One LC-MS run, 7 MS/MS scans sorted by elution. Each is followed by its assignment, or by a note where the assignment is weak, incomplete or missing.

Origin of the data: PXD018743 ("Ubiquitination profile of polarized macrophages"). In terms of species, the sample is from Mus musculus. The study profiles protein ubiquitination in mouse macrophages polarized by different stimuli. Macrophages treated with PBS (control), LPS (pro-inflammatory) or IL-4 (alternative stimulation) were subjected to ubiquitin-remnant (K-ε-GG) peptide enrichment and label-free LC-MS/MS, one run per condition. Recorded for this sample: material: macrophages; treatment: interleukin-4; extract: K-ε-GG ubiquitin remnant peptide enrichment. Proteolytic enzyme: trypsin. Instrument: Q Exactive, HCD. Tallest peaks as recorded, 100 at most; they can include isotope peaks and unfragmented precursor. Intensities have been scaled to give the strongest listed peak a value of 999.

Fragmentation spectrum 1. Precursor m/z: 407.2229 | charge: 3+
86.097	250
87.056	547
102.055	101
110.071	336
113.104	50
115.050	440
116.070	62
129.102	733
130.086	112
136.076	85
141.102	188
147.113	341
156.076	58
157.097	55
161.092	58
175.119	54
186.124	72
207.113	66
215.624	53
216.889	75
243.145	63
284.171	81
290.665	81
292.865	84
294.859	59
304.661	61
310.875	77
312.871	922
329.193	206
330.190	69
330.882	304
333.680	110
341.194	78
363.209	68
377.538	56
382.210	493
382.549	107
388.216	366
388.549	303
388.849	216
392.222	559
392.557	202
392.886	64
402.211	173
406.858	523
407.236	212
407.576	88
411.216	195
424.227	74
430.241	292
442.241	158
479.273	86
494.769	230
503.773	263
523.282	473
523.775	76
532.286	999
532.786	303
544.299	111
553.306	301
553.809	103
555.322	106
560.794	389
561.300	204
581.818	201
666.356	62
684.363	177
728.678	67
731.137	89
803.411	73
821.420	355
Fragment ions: 147.113 y1 +K, 284.171 y2 +H, 341.194 y3 +G, 442.241 y4 +T, 555.322 y5 +L, 684.363 y6 +E, 821.420 y7 +H, 411.216 y7^2, 532.286 y8^2 +K[+114.0429], 560.794 y9^2 +G, 157.097 b2 +VG, 130.086 y1-NH3, 424.227 y4-H2O, 666.356 y6-H2O, 333.680 y6-H2O^2, 803.411 y7-H2O, 402.211 y7-H2O^2, 523.282 y8-H2O^2, 523.775 y8-NH3^2, 382.210 b3-NH3, 129.102 a2, 86.097 Imm-L/I, 102.055 Imm-E, 110.071 Imm-H, 532.786 y8^2 M+1, 561.300 y9^2 M+1
ID: VGK[+114.0429]HELTGHK
Probability: 99%

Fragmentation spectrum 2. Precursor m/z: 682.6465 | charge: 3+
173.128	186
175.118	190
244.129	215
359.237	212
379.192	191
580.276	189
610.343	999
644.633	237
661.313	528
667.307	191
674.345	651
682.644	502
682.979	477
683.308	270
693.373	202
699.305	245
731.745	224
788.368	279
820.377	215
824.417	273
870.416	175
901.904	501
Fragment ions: 175.118 y1 +R, 359.237 y3 +AI, 610.343 y6 +GGH, 379.192 y7^2 +M[+15.9949], 699.305 y13^2, 820.377 y14^2 +K[+114.0429], 901.904 y15^2 +Y, 244.129 b3 +SGV, 693.373 y7-CH4SO, 824.417 y8-CH4SO, 667.307 y13-CH4SO^2, 661.313 precursor-CH4SO^3, 682.644 precursor^3, 682.979 precursor^3 M+1, 683.308 precursor^3 M+2
ID: SGVYK[+114.0429]HEAGDMM[+15.9949]GGHAIR
Probability: 55%
Not ruled out: SGVYK[+114.0429]HEAGDM[+15.9949]MGGHAIR, 30%

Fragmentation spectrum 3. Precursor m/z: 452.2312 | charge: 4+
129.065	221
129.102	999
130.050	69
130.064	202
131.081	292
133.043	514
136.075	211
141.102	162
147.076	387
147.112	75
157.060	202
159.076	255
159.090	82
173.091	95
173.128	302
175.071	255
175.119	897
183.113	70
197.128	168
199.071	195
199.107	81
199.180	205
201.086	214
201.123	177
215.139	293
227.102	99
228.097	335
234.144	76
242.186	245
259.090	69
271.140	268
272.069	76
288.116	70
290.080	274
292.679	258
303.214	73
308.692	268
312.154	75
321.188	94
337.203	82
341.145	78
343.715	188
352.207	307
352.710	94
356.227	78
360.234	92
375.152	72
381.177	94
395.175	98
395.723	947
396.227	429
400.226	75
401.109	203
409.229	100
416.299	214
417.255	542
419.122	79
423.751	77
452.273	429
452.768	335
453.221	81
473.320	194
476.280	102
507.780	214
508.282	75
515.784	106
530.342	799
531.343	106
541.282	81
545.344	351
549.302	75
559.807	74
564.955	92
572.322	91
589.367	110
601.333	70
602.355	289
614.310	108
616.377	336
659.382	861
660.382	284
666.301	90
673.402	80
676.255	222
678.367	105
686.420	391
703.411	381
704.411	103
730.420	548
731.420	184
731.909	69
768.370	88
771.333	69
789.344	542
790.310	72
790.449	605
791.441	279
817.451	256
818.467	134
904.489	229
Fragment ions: 175.119 y1 +R, 417.255 y2 +K[+114.0429], 530.342 y3 +L, 659.382 y4 +E, 730.420 y5 +A, 817.451 y6 +S, 409.229 y6^2, 904.489 y7 +S, 242.186 b2 +LK, 789.344 b6, 395.175 b6^2, 400.226 y2-NH3, 321.188 y4-H2O^2, 771.333 b6-H2O, 288.116 int SAE, 375.152 int SSAE, 401.109 int EEC[+57.0215]-H2O, 419.122 int EEC[+57.0215], 133.043 Imm-C(cam), 531.343 y3 M+1, 660.382 y4 M+1, 731.420 y5 M+1
ID: LKEEC[+57.0215]ELSSAELK[+114.0429]R
Probability: 95%

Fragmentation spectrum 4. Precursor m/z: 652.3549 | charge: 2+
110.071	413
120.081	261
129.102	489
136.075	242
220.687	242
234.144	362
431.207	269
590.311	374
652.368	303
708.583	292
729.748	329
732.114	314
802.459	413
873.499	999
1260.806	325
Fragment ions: 234.144 y2 +SK, 590.311 y5 +DLQ, 802.459 y7 +VL, 873.499 y8 +A, 431.207 b3 +MGK[+114.0429], 129.102 y1-H2O
ID: MGK[+114.0429]AVLDLQSK
Probability: 90%

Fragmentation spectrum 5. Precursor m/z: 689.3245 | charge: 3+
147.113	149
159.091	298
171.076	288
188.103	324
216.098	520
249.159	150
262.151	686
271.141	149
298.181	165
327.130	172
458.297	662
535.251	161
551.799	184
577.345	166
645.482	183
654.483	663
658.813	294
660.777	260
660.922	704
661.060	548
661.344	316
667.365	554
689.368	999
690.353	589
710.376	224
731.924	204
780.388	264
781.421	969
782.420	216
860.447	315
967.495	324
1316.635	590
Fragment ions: 147.113 y1 +K, 458.297 y4 +PTI, 298.181 y5^2 +H, 710.376 y6 +D, 781.421 y7 +A, 967.495 y8 +W, 1316.635 y11 +GEY, 658.813 y11^2, 216.098 b2 +NT, 577.345 y5-H2O, 327.130 b3-H2O, 188.103 a2, 535.251 int EYK[+114.0429], 159.091 Imm-W, 782.420 y7 M+1
ID: NTEYK[+114.0429]GEYWADHPTIK
Probability: 99%

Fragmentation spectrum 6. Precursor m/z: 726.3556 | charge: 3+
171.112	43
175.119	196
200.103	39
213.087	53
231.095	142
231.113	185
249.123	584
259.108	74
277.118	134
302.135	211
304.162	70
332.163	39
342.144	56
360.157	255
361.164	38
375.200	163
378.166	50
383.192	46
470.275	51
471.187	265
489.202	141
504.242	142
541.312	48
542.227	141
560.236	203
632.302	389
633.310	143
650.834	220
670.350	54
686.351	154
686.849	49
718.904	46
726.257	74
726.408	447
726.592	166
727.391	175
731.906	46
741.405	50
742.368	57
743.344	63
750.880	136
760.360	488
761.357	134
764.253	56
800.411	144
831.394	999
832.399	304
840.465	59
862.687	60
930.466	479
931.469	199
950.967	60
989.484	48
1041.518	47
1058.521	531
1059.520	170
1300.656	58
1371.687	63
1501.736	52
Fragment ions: 175.119 y1 +R, 304.162 y2 +E, 375.200 y3 +A, 504.242 y4 +E, 632.302 y5 +Q, 760.360 y6 +Q, 831.394 y7 +A, 930.466 y8 +V, 1058.521 y9 +Q, 1300.656 y10 +K[+114.0429], 650.834 y10^2, 1371.687 y11 +A, 686.351 y11^2, 750.880 y12^2 +E, 800.411 y13^2 +V, 950.967 y16^2 +TEA, 277.118 b2 +EF, 378.166 b3 +T, 743.344 y6-NH3, 742.368 y12-NH3^2, 259.108 b2-H2O, 360.157 b3-H2O, 489.202 b4-H2O, 560.236 b5-H2O, 249.123 a2, 171.112 int AV, 200.103 int AQ, 302.135 int TEA, 470.275 int K[+114.0429]QV, 541.312 int AK[+114.0429]QV, 361.164 b3-H2O M+1, 633.310 y5 M+1, 686.849 y11^2 M+1, 761.357 y6 M+1, 832.399 y7 M+1, 931.469 y8 M+1, 1059.520 y9 M+1
ID: EFTEAVEAK[+114.0429]QVAQQEAER
Probability: 99%

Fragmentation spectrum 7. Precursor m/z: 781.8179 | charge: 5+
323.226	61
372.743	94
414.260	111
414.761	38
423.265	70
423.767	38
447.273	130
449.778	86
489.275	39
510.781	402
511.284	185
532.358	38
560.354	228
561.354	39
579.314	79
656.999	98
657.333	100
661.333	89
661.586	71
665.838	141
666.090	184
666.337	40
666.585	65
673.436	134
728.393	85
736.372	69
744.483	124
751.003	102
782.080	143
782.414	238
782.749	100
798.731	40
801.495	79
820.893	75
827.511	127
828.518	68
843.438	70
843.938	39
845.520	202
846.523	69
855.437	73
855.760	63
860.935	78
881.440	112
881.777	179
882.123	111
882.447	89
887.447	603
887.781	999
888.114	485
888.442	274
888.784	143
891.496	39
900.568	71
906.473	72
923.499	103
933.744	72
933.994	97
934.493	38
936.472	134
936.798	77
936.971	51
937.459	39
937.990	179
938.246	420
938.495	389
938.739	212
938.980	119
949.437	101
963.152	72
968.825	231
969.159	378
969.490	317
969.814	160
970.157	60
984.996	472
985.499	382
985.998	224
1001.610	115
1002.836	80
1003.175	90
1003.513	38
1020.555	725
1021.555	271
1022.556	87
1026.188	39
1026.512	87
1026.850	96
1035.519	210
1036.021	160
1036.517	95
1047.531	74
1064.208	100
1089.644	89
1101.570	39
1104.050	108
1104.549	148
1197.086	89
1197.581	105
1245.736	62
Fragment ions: 489.275 y4, 923.499 y8, 1020.555 y9 +P, 510.781 y9^2, 579.314 y10^2 +H, 728.393 y13^2 +ANL, 843.438 y15^2 +TE, 936.472 y17^2 +AD, 984.996 y18^2 +P, 656.999 y18^3, 1035.519 y19^2 +T, 1104.050 y20^2 +H, 736.372 y20^3, 1197.086 y21^2 +W, 887.447 y24^3 +PAV, 968.825 y26^3 +PF, 1026.188 y28^3 +AT, 1101.570 y30^3 +LI, 900.568 b9, 1001.610 b10 +T, 1245.736 b12 +PF, 906.473 y8-NH3, 1026.512 y19-H2O^2, 447.273 int PVLH, 560.354 int PVLHL, 673.436 int PVLHLI, 511.284 y9^2 M+1, 561.354 int PVLHL M+1, 657.333 y18^3 M+1, 843.938 y15^2 M+1, 887.781 y24^3 M+1, 888.114 y24^3 M+2, 888.442 y24^3 M+3, 936.971 y17^2 M+1, 969.159 y26^3 M+1, 969.490 y26^3 M+2, 985.499 y18^2 M+1, 985.998 y18^2 M+2, 1021.555 y9 M+1, 1022.556 y9 M+2, 1036.021 y19^2 M+1, 1036.517 y19^2 M+2, 1104.549 y20^2 M+1, 1197.581 y21^2 M+1
ID: GVPVLHLIATPFPAVWHTPADTEANLHPPTVHNLSR
Probability: 99%